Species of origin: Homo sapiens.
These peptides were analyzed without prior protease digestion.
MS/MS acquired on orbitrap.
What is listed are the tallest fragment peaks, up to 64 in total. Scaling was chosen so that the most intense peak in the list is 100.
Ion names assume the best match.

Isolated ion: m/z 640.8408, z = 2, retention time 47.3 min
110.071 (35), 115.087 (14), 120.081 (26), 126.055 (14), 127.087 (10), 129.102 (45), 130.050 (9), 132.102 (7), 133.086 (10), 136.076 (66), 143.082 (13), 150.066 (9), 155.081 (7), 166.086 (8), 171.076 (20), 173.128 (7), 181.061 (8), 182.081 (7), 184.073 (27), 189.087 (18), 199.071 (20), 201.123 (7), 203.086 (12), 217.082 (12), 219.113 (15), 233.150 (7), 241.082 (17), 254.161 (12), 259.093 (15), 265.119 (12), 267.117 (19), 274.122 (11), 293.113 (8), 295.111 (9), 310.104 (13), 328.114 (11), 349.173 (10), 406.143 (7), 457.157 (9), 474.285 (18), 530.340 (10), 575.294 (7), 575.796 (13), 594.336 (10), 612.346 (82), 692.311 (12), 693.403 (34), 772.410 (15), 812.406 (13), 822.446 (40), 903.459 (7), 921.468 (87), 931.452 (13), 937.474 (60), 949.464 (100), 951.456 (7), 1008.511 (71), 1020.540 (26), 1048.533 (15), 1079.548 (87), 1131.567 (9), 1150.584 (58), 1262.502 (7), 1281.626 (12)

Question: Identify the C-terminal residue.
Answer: Leucine or isoleucine, written L/I.

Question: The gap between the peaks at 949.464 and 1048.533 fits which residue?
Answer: Between the peaks lies a gap of 99.069, matching valine (V), for which the residue mass is 99.068.

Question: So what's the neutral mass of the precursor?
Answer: Take the m/z, subtract 1.00728, multiply what remains by 2, and you get 1279.667 Da.

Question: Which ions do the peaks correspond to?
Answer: y1 = 132.102, y2 = 233.150, b2 = 155.081, b7 = 812.406, b8 = 949.464, b9 = 1048.533, b10^2+ = 575.294, b8-H2O = 931.452, b10-H2O = 1131.567, a2 = 127.087, a8 = 921.468, a9 = 1020.540, imm(H) = 110.071

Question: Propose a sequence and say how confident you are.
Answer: GPWVRESHVTL - very high

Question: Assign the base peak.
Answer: At m/z 949.464 the ion is b8, which denotes the first 8 residues (GPWVRESH), charge 1+.